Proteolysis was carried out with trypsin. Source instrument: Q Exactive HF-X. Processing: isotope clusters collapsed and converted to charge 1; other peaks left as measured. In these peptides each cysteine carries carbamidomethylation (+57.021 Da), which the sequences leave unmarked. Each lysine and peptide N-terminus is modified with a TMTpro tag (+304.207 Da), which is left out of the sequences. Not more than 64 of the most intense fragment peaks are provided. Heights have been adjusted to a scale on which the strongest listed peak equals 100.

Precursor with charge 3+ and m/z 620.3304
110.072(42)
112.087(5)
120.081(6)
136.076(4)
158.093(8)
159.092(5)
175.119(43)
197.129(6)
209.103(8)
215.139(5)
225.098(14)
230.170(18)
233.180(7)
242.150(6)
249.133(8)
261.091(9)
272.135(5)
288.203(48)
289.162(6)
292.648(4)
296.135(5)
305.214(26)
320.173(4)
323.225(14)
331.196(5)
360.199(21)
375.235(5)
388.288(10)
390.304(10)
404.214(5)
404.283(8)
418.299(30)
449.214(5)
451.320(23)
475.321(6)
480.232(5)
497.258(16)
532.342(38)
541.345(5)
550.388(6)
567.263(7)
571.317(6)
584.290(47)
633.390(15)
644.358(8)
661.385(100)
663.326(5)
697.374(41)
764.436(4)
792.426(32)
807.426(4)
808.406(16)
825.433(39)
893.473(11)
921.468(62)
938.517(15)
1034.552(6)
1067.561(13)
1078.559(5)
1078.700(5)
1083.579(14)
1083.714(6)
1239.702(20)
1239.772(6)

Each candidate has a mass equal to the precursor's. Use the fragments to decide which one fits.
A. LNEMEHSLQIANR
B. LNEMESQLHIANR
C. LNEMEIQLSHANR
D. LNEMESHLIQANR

Result: C, LNEMEIQLSHANR. Matches among the b and y ions: 10 for A, 10 for B, 17 for C and 10 for D.

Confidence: high
Labelled peaks: 110.072 [immonium H], 112.087 [immonium R-NH3], 158.093 [y1-NH3], 175.119 [y1], 209.103 [internal HA], 225.098 [internal SH], 242.150 [internal IQ], 249.133 [y4++], 261.091 [internal EM], 272.135 [y2-NH3], 289.162 [y2], 292.648 [y5++], 296.135 [internal SHA], 305.214 [whole tag], 360.199 [y3], 390.304 [a1], 404.214 [y7-H2O++], 418.299 [b1], 480.232 [y4-NH3], 497.258 [y4], 532.342 [b2], 567.263 [y5-NH3], 584.290 [y5], 633.390 [a3], 644.358 [b3-NH3], 661.385 [b3], 697.374 [y6], 792.426 [b4], 807.426 [y7-H2O], 808.406 [y7-NH3], 825.433 [y7], 893.473 [a5], 921.468 [b5], 938.517 [y8], 1034.552 [b6], 1067.561 [y9]